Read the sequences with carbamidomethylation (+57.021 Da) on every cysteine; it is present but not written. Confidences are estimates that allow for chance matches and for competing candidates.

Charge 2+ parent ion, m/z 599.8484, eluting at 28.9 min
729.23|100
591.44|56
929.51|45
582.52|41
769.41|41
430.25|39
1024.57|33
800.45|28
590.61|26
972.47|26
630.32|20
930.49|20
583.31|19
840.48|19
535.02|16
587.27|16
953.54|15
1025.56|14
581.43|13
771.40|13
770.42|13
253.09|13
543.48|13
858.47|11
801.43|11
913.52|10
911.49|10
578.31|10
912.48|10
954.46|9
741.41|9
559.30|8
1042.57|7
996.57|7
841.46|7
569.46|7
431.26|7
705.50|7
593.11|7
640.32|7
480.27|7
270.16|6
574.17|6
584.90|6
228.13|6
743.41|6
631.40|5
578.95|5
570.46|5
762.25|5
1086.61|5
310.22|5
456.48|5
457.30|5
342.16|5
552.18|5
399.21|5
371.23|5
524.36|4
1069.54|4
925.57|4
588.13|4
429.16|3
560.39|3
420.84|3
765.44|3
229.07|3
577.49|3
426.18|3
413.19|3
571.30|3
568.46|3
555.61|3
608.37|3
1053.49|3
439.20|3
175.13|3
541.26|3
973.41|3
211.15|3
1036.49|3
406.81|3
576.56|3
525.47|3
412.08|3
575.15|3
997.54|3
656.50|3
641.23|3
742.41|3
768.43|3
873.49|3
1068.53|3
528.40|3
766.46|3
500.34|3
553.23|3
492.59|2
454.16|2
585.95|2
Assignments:
* 175.13 = y1
* 430.25 = y4
* 559.30 = y5
* 630.32 = y6
* 743.41 = y7
* 800.45 = y8
* 929.51 = y9
* 543.48 = y10^2
* 270.16 = b2
* 399.21 = b3
* 569.46 = b5
* 640.32 = b6
* 769.41 = b7
* 840.48 = b8
* 953.54 = b9
* 1024.57 = b10
* 228.13 = y2-H2O
* 342.16 = y3-NH3
* 413.19 = y4-NH3
* 911.49 = y9-H2O
* 1068.53 = y10-NH3
* 253.09 = b2-NH3
* 439.20 = b4-NH3
* 371.23 = a3
* 741.41 = a7
* 925.57 = a9
* 431.26 = y4 isotope
* 560.39 = y5 isotope
* 631.40 = y6 isotope
* 641.23 = b6 isotope
* 770.42 = b7 isotope
* 801.43 = y8 isotope
* 841.46 = b8 isotope
* 930.49 = y9 isotope
* 954.46 = b9 isotope
* 1025.56 = b10 isotope
Best match: LREGIAEALAR [99%]
Modifications: none; Precursor mass error: -0.6 ppm; Share of listed intensity explained: 44%; Protein: FAD-binding PCMH-type domain-containing protein (CHLRE_08g370550v5, A0A2K3DH85); Protein's organism: Chlamydomonas reinhardtii; Precursor neutral mass: 1197.682 Da; Stretches of unproven order: none

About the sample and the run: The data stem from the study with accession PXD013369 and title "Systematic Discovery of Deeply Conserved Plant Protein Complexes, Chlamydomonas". The sample was prepared from Chlamydomonas reinhardtii. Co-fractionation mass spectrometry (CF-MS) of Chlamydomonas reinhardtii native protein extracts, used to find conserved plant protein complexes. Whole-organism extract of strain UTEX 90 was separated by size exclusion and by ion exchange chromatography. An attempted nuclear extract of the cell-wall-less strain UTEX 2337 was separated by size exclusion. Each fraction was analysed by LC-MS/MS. Conditions of this sample: run type: fraction series; material: whole cells; fraction: 50. Cleavage enzyme: trypsin. Tandem mass spectra were obtained by CID. Fragment masses are of low resolution, good to about 0.5 m/z.